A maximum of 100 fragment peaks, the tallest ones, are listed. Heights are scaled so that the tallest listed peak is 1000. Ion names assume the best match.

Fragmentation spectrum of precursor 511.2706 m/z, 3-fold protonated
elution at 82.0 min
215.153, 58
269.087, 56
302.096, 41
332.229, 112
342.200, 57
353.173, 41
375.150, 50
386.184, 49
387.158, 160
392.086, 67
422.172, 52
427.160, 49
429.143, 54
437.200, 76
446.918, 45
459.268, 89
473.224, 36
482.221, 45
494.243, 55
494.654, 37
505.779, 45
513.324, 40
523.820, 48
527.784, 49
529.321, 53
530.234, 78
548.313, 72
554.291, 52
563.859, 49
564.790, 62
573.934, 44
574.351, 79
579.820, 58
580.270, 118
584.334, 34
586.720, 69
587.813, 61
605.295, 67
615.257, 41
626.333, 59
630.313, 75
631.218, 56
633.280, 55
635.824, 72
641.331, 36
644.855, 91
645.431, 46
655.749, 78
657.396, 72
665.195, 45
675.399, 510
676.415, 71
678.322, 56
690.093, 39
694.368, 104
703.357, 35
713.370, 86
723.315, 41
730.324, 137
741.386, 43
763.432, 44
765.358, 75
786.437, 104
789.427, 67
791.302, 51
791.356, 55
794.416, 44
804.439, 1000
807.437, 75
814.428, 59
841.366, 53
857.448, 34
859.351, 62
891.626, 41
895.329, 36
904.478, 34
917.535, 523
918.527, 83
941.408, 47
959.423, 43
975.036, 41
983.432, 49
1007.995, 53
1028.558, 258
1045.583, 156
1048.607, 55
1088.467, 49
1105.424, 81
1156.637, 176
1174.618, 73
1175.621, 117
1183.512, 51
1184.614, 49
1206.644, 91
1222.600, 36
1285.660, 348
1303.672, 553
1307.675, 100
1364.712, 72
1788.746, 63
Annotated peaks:
- 332.23: y3
- 459.27: y8²⁺
- 473.22: internal IETE
- 574.35: y5
- 587.81: y10²⁺
- 615.26: b5
- 657.40: y6-H2O
- 675.40: y6
- 786.44: y7-H2O
- 804.44: y7
- 917.54: y8
- 941.41: b8-NH3
- 1028.56: y9-NH3
- 1045.58: y9
- 1156.64: y10-H2O
- 1174.62: y10
- 1183.51: b10-NH3
- 1285.66: y11-H2O
- 1303.67: y11
ID: DLEEQIETELGKK
Confidence in the match: confident
Alternatives: none found
PTMs: none; Error: +8.0 ppm; Intensity explained: 47%; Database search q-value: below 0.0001; Protein match: Coiled-coil domain-containing protein 22 (CCDC22, O60826); Organism: Homo sapiens

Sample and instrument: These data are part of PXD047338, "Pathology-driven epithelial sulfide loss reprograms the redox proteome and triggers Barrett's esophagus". Species: Homo sapiens. Conditions of this sample: material: esophageal biopsy. Digest: trypsin. MS used: timsTOF Pro 2.